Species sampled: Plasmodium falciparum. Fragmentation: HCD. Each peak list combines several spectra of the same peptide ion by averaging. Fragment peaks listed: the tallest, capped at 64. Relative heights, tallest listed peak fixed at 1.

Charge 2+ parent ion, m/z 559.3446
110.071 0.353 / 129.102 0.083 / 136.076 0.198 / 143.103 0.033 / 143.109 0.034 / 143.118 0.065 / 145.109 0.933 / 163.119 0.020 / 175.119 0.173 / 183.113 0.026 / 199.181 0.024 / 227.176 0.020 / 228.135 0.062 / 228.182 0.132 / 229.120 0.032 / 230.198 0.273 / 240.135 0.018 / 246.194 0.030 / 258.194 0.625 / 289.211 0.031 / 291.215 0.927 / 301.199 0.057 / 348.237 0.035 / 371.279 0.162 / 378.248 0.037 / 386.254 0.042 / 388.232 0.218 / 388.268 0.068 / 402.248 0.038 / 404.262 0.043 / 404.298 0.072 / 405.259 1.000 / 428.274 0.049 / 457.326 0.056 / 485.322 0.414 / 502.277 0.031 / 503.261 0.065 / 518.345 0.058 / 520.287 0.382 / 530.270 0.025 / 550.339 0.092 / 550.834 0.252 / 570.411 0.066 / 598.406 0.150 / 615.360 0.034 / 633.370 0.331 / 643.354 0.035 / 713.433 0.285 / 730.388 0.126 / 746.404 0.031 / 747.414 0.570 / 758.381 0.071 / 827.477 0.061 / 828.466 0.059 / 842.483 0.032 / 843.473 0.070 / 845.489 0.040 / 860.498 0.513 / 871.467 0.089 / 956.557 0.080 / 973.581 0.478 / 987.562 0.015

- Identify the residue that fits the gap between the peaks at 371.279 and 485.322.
  It works out to 114.043, which fits asparagine (N) (residue mass 114.043).

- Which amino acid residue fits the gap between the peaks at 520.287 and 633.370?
  The residue mass of leucine or isoleucine (L/I) is 113.084, which matches the gap of 113.083.

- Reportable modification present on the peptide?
  Yes. To report: an iTRAQ 4-plex tag on the N-terminus and an iTRAQ 4-plex tag on K7.

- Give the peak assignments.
  145.109: cleaved tag
228.135: internal LN
229.120: internal ID
230.198: a1
258.194: b1
291.215: y1
371.279: b2
388.232: y2-NH3
405.259: y2
457.326: a3
485.322: b3
502.277: y3-H2O
503.261: y3-NH3
520.287: y3
550.339: p-H2O++
550.834: p-NH3++
570.411: a4
598.406: b4
615.360: y4-H2O
633.370: y4
713.433: b5
730.388: y5-NH3
747.414: y5
827.477: b6
828.466: b6 iso1
842.483: y6-H2O
843.473: y6-NH3
860.498: y6

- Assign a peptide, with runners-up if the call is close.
  1. (+144.10)-ILNIDNK(+144.10) (99%)

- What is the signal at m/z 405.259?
  m/z 405.259 is due to y2, that is, the last 2 residues (NK), charge 1+.

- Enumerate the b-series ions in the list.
  b1, b2, b3, b4, b5 and b6.

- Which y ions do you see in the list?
  y1, y2, y3, y4, y5 and y6.